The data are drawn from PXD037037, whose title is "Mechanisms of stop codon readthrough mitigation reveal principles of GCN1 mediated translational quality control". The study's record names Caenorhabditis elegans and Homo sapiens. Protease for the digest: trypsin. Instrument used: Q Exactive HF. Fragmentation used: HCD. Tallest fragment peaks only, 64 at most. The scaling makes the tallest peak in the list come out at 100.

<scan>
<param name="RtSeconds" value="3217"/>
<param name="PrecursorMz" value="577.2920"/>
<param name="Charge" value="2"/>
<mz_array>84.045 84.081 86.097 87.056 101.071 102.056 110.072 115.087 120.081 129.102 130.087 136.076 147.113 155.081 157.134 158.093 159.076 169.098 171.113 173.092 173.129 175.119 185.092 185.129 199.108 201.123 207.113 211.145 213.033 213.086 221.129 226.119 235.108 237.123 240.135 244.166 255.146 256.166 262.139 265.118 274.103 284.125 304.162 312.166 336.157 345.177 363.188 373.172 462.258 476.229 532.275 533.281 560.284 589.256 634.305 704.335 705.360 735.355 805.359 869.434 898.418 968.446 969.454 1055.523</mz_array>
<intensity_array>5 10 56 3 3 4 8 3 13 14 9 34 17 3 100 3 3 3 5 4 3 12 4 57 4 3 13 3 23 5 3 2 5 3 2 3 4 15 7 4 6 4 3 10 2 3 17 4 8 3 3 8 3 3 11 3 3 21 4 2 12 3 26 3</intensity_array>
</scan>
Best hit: AIAYTGDVTDK
ID confidence: very strong
Alternatives: n/a
Modified residues: none
Formula: C50H80N12O19
Calculated monoisotopic mass: 1152.5663 Da
Explained intensity: 73%
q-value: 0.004
Protein: Pyruvate carboxylase 1 (pyc-1, O17732)
Location: 699-709
Taxon: Caenorhabditis elegans
Termini: one end was not made by the enzyme
Stretches of unproven order: A1-I2, G6-D7
Peak labels: 147.113: y1; 262.139: y2; 363.188: y3; 462.258: y4; 634.305: y6; 735.355: y7; 898.418: y8; 969.454: y9; 185.129: b2; 256.166: b3; 129.102: y1-H2O; 130.087: y1-NH3; 345.177: y3-H2O; 476.229: y9-H2O^2+; 157.134: a2; 159.076: internal-TG; 173.129: internal-VT-CO; 201.123: internal-VT; 207.113: internal-AY-CO; 235.108: internal-AY; 237.123: internal-YT-CO; 265.118: internal-YT; 274.103: internal-TGD; 336.157: internal-AYT; 373.172: internal-TGDV; 84.081: imm K-NH3; 86.097: imm L/I; 136.076: imm Y